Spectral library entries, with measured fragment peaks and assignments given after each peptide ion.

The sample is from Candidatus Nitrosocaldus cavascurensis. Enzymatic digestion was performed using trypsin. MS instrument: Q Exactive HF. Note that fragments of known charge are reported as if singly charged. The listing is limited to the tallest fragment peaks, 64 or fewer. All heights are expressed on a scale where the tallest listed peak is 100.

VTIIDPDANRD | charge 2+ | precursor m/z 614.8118
86.097/42 Imm-L/I
128.107/3
155.118/1
158.964/1
173.128/10 a2
183.113/8 b2-H2O
187.144/6 int(TI-CO)
199.180/9 int(II-CO)
201.123/15 b2
215.139/5 int(TI)
227.175/4 int(II)
229.118/1 int(ID)
244.165/1
251.175/2
268.202/1
296.197/27 b3-H2O
314.207/5 b3
342.202/5 int(IID)
399.297/1
411.223/1
443.249/2 int(TIID)
475.225/15 y4
554.267/2 int(PDANR)
572.278/3
590.252/3 y5
669.294/1 y6-H2O
670.279/3 y6-NH3
687.305/100 y6
785.305/1 y7-NH3
802.332/29 y7
915.415/24 y8
1028.500/12 y9
1129.549/3 y10
1148.425/1
1166.433/3
1184.445/6
Posterior probability: 99%

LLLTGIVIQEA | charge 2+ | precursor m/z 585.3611
84.045/20 Imm-E-H2O
86.097/100 Imm-L/I
89.060/7
90.055/18 y1
101.071/21 Imm-Q
102.055/15 Imm-E
120.081/4
131.118/5
133.086/4
137.060/5
141.102/3
143.118/4
147.047/5
155.081/3
185.165/7 int(IV-CO)
199.180/34 a2
201.087/66 y2-H2O
210.300/5
213.160/10 int(IV)
215.139/5 int(LT)
219.097/11 y2
227.175/35 b2
240.098/4 int(QE-H2O)
241.082/17
242.150/22 int(IQ)
258.108/17 int(QE)
270.181/7 int(GIV)
272.160/14 int(LTG)
295.238/4
312.119/5
329.145/27 y3-H2O
330.129/8 y3-NH3
340.222/4
340.259/5 b3
341.218/10 int(VIQ)
347.155/10 y3
357.249/7
367.234/6
371.192/8 int(IQE)
371.228/12 int(TGIV)
383.264/3 int(GIVI)
385.244/18 int(LLTG)
453.304/7
456.318/6
457.159/4
466.303/6
470.333/9 a5
480.317/11 b5-H2O
484.312/18
498.328/21 b5
527.283/5
552.374/4
566.389/5
567.276/7
569.400/4
579.385/9
583.417/8 a6
593.401/9 b6-H2O
597.396/23
611.412/18 b6
682.485/4 a7
692.469/12 b7-H2O
710.480/18 b7
1168.573/33
Posterior probability: 99%

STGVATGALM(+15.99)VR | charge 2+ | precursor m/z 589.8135
84.045/5
86.097/29 Imm-L/I
88.040/5
102.055/10
116.071/10
129.102/42 int(GV-CO)
143.081/11
157.097/11 int(GV)
157.133/9 int(AL-CO)
159.076/5 int(TG)
161.092/19 a2
169.061/4
171.076/11 b2-H2O
175.119/18 y1
185.128/5 int(AL)
189.087/24 b2
199.180/9
219.116/7
221.128/5
227.175/9
228.098/61 b3-H2O
228.134/7 int(GVA)
245.077/9
246.108/40 b3
258.145/6 int(TGV)
272.160/4 int(VAT)
274.187/12 y2
284.088/10
299.137/5
299.171/13
317.182/43 a4
327.166/7 b4-H2O
329.181/5 int(TGVA)
343.210/6
345.177/17 b4
388.218/6
398.202/6 b5-H2O
403.230/10
413.130/5
421.221/7 y3
470.309/5 y4-CH4SO
516.314/5
534.307/13 y4
598.367/32 y6-CH4SO
605.342/10 y5
617.362/23
649.354/6
662.365/60 y6
699.414/46 y7-CH4SO
752.441/5
763.412/72 y7
770.451/80 y8-CH4SO
792.371/5
816.438/28 y8-H2O
834.449/100 y8
838.343/10
926.540/18 y10-CH4SO
930.460/5
931.399/5
933.518/5 y9
951.429/6
972.530/8 y10-H2O
990.540/21 y10
993.492/7
Posterior probability: 99%